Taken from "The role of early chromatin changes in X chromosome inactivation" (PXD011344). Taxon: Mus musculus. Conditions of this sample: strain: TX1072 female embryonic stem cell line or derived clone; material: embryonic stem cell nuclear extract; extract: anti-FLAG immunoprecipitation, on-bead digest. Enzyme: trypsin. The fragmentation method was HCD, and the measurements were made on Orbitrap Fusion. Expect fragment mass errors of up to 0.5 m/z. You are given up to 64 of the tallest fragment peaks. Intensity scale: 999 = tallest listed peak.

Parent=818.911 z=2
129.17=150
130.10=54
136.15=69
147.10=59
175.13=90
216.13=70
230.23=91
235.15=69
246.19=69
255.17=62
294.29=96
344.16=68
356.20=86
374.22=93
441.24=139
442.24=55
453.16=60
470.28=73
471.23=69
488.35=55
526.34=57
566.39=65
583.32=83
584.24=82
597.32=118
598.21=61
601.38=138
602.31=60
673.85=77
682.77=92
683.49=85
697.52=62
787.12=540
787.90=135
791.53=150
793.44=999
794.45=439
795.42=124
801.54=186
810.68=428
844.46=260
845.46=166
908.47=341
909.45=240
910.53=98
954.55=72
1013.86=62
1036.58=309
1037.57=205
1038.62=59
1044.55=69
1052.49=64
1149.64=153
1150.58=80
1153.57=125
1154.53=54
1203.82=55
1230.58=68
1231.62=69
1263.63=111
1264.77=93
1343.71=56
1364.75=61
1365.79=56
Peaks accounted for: 136.15 (imm Y), 175.13 (y1+), 255.17 (b3-H2O+), 356.20 (b4-H2O+), 374.22 (b4+), 441.24 (y3+), 442.24 (y3+ M+1), 470.28 (b5-H2O+), 488.35 (b5+), 566.39 (y10-H2O++), 583.32 (b6-H2O+), 597.32 (y5+), 598.21 (y5+ M+1), 601.38 (b6+), 602.31 (b6+ M+1), 673.85 (y12-H2O++), 682.77 (y12++), 793.44 (y7+), 794.45 (y7+ M+1), 844.46 (b8+), 845.46 (b8+ M+1), 908.47 (y8+), 909.45 (y8+ M+1), 1036.58 (y9+), 1037.57 (y9+ M+1), 1149.64 (y10+), 1150.58 (y10+ M+1), 1263.63 (y11+), 1264.77 (y11+ M+1), 1364.75 (y12+), 1365.79 (y12+ M+1)
Sequence: GSQTNLKDPVGVYCR, probability 99%
Mods: none | Elemental formula: C69H113N21O23S | Explained intensity: 58% | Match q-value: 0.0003 | Protein match: Kinesin-like protein KIF23 (Kif23, E9Q5G3) | Measured neutral mass: 1635.807 Da | Residues whose order the peaks leave open: G1-Q3, P9-V10, G11-V12, Y13-C14